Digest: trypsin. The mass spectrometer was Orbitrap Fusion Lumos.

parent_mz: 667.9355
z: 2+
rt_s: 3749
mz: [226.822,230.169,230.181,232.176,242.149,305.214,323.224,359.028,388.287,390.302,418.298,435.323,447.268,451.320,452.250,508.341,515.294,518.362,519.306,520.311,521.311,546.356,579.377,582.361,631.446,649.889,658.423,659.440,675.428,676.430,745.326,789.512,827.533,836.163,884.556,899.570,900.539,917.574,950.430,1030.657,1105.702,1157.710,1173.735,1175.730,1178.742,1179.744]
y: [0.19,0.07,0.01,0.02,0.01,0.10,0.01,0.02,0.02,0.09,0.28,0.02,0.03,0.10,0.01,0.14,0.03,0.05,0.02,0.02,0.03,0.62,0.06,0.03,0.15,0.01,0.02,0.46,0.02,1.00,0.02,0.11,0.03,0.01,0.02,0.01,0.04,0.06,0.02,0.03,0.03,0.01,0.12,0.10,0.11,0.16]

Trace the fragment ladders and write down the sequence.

Precursor at m/z 667.9355 and 2+, hence neutral mass 1333.856 Da.

y series | from C-terminus | start H2O + H+ (19.018):
y1 451.320: +432.302 = K(+304.21)
y2 508.341: +57.021 = G
y3 579.377: +71.036 = A
y4 676.430: +97.053 = P
y5 789.512: +113.082 = L/I
y6 917.574: +128.062 = Q
Going from the last y ion to the whole peptide (MH+): 417.29 = L/I with the terminal +304.21

b ladder (N-terminus first), start = proton (1.007):
b1 418.298: +417.291 = L/I with the terminal +304.21
b2 546.356: +128.058 = Q
b3 659.440: +113.084 = L/I
b5 827.533: +168.093 = possibly A + P
b6 884.556: +57.023 = G
Subtract the last b ion from the whole peptide (MH+, less water): 432.30 = K(+304.21)

The assignment is (tmtpro)-LQIPAGK(tmtpro), and calculation gives its mass as 1333.858 Da. Note that the steps do not separate L from I.

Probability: 99%
Annotation: {"242.149": "internal QI", "305.214": "tag ion", "390.302": "a1", "418.298": "b1", "451.320": "y1", "508.341": "y2", "518.362": "a2", "546.356": "b2", "579.377": "y3", "631.446": "a3", "658.423": "y4-H2O", "659.440": "b3", "676.430": "y4", "789.512": "y5", "827.533": "b5", "884.556": "b6", "900.539": "y6-NH3", "917.574": "y6"}